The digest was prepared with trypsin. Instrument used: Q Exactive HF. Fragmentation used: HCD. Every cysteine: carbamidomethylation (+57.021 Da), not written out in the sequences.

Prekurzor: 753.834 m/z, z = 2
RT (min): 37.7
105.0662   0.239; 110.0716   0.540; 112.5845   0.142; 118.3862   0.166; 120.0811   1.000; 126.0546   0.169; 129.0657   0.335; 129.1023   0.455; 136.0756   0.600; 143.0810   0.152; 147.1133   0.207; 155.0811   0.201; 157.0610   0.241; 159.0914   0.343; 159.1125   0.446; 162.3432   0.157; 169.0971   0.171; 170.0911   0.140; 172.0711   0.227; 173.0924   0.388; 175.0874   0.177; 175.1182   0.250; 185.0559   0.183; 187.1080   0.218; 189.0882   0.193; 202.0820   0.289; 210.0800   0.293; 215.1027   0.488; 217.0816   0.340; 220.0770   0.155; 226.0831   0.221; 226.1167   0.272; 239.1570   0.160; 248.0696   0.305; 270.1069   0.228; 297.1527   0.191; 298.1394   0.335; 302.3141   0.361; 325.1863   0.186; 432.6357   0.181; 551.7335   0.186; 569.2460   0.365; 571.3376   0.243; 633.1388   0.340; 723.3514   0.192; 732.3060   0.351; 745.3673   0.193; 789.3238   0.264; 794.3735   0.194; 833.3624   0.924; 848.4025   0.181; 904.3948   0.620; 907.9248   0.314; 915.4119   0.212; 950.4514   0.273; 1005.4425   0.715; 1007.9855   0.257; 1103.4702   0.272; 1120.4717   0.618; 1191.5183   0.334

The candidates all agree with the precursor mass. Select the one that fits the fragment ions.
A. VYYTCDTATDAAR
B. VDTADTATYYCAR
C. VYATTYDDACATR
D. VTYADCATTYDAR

Choice B, VDTADTATYYCAR.

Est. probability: 99%
Explained peaks: 136.0756 [Y immonium] | 175.1182 [y1+] | 187.1080 [a2+] | 215.1027 [b2+] | 298.1394 [b3-H2O+] | 551.7335 [y9-H2O++] | 569.2460 [y4+] | 732.3060 [y5+] | 833.3624 [y6+] | 904.3948 [y7+] | 1005.4425 [y8+] | 1120.4717 [y9+] | 1191.5183 [y10+]